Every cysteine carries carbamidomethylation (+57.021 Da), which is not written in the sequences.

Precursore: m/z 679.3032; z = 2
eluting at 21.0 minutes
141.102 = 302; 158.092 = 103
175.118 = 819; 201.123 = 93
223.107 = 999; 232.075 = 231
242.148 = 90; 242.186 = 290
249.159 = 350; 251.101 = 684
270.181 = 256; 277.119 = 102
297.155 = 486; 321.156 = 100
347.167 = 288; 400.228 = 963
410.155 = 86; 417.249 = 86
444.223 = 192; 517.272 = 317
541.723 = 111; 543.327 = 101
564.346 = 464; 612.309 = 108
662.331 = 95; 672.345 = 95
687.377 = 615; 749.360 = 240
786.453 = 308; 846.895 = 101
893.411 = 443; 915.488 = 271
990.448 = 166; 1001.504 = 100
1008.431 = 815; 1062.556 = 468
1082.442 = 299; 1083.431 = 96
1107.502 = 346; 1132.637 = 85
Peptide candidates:
1) SYVDGSSFDPQR: almost certain, 99%
Molecular formula: C58H84N16O22
Calculated mass: 1356.5946 Da
Matched intensity: 45%
Bonds covered: 7 of 11
Neutral mass: 1356.592 Da
Order not fixed by the main ion series: S1-Y2, G5-S6, F8-D9, P10-Q11
Peak identities:
141.102 = 302 (?); 158.092 = 103 (y1-NH3)
175.118 = 819 (y1); 201.123 = 93 (?)
223.107 = 999 (a2); 232.075 = 231 (?)
242.148 = 90 (?); 242.186 = 290 (?)
249.159 = 350 (?); 251.101 = 684 (b2)
270.181 = 256 (?); 277.119 = 102 (?)
297.155 = 486 (?); 321.156 = 100 (?)
347.167 = 288 (?); 400.228 = 963 (y3)
410.155 = 86 (?); 417.249 = 86 (?)
444.223 = 192 (?); 517.272 = 317 (?)
541.723 = 111 (?); 543.327 = 101 (?)
564.346 = 464 (?); 612.309 = 108 (?)
662.331 = 95 (y5); 672.345 = 95 (?)
687.377 = 615 (?); 749.360 = 240 (y6)
786.453 = 308 (?); 846.895 = 101 (?)
893.411 = 443 (y8); 915.488 = 271 (?)
990.448 = 166 (?); 1001.504 = 100 (?)
1008.431 = 815 (y9); 1062.556 = 468 (?)
1082.442 = 299 (?); 1083.431 = 96 (?)
1107.502 = 346 (y10); 1132.637 = 85 (?)

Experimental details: The biological source of the sample is Homo sapiens. Recorded for this sample: run type: fraction series; strain: Jurkat; material: cell lysate; extract: ubiquitinated peptides (COFRADIC enrichment); method: Q Exactive. Fragmentation method: HCD.